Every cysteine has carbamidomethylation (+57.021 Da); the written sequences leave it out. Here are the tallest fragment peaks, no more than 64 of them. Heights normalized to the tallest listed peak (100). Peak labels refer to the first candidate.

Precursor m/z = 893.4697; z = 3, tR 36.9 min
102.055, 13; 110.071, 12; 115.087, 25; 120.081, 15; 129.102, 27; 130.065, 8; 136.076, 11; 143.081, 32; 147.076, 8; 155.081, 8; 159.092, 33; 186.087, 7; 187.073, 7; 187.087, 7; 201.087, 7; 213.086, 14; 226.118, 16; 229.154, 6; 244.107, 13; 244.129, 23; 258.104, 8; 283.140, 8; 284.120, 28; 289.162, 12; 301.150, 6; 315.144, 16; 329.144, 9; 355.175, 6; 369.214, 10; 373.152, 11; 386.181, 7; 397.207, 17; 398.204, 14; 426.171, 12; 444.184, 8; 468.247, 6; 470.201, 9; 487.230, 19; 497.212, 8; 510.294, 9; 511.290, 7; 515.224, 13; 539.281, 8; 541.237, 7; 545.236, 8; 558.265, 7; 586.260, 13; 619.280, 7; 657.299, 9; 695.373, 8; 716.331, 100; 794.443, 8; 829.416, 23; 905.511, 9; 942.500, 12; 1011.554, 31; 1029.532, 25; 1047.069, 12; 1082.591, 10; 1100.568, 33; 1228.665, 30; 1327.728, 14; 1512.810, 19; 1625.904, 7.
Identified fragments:
289.162 y3 +GGR
619.280 y7
716.331 y8 +P
829.416 y9 +L
942.500 y10 +L
1029.532 y11 +S
1100.568 y12 +A
1228.665 y13 +K
1327.728 y14 +V
1512.810 y16 +GQ
1625.904 y17 +L
905.511 y19^2 +AL
1011.554 y21^2 +PD
1047.069 y22^2 +A
1082.591 y23^2 +A
143.081 b2 +AA
329.144 b4 +EG
515.224 b5 +W
586.260 b6 +A
657.299 b7 +A
487.230 y5-H2O
545.236 y6-NH3
497.212 b5-H2O
115.087 a2
244.129 a3
301.150 a4
558.265 a6
155.081 int(PG)
186.087 int(GQ)
201.087 int(AE)
213.086 int(PD)
244.107 int(GW)
315.144 int(GWA)
373.152 int(EGW)
386.181 int(GWAA)
397.207 int(PDAL)
444.184 int(AEGW)
510.294 int(PDALL)
102.055 Imm-E
159.092 Imm-W
Assignment: AAEGWAAPDALLGQVKASLLPGGSEGGR
Confidence: 99%
Elemental formula: C117H188N34O38; Precursor error: +1.8 ppm; Explained intensity: 73%; Source protein: Neurogenic locus notch homolog protein 1 (NOTCH1, P46531); Location: 1634-1661; Species: Homo sapiens; Measured neutral mass: 2677.387 Da

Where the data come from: The sample was prepared from Homo sapiens. Experimental condition: strain: EBV-transformed B-lymphoblastoid cell line; material: cells; medium: RPMI with 10% fetal calf serum; extract: HLA-DQ bound peptides, anti-DQ affinity purification and acid elution; method: nano-LC C18, Q Exactive data-dependent acquisition, positive mode. Note that fragmentation was by HCD.